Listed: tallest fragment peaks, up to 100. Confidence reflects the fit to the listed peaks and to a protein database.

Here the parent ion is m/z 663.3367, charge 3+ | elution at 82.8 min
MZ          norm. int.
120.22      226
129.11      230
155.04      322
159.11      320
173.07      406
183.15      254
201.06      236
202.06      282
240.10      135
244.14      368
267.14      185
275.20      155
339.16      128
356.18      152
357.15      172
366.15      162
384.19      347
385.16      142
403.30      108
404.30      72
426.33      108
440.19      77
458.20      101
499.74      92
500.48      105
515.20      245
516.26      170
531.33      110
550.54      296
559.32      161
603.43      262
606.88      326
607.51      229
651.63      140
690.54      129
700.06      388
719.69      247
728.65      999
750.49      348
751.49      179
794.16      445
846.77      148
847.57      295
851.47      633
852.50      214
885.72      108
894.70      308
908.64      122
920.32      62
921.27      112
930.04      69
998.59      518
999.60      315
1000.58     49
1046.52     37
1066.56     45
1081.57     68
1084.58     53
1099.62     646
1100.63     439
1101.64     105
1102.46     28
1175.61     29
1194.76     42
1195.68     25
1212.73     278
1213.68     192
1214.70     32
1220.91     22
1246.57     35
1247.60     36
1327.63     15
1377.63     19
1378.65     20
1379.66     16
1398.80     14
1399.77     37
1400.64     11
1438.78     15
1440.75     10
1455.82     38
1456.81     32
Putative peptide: EASNMGWLTFTFSLQKK, 0.99
PTMs: none; Monoisotopic mass: 1986.9873 Da
Identified fragments: 275.20 [y2]; 403.30 [y3]; 603.43 [y5]; 750.49 [y6]; 851.47 [y7]; 426.33 [y7(2+)]; 998.59 [y8]; 499.74 [y8(2+)]; 1099.62 [y9]; 550.54 [y9(2+)]; 1212.73 [y10]; 606.88 [y10(2+)]; 1398.80 [y11]; 700.06 [y11(2+)]; 1455.82 [y12]; 728.65 [y12(2+)]; 794.16 [y13(2+)]; 894.70 [y15(2+)]; 930.04 [y16(2+)]; 201.06 [b2]; 267.14 [b5(2+)]; 129.11 [y1-H2O]; 1081.57 [y9-H2O]; 1194.76 [y10-H2O]; 885.72 [y15-H2O(2+)]; 183.15 [b2-H2O]; 384.19 [b4-H2O]; 515.20 [b5-H2O]; 173.07 [a2]; 921.27 [b16(2+) or y16-H2O(2+)]; 120.22 [imm. F]; 159.11 [imm. W]; 751.49 [y6 M+1]; 852.50 [y7 M+1]; 999.60 [y8 M+1]; 1100.63 [y9 M+1]; 1213.68 [y10 M+1]; 1456.81 [y12 M+1]

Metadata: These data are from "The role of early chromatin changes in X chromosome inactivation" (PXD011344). This sample is of Mus musculus origin. The sample: strain: TX1072 female embryonic stem cell line or derived clone; material: embryonic stem cell nuclear extract; extract: anti-FLAG immunoprecipitation, on-bead digest. Digestion enzyme: trypsin. Instrument: Orbitrap Fusion, HCD. Fragment tolerance: 0.5 m/z.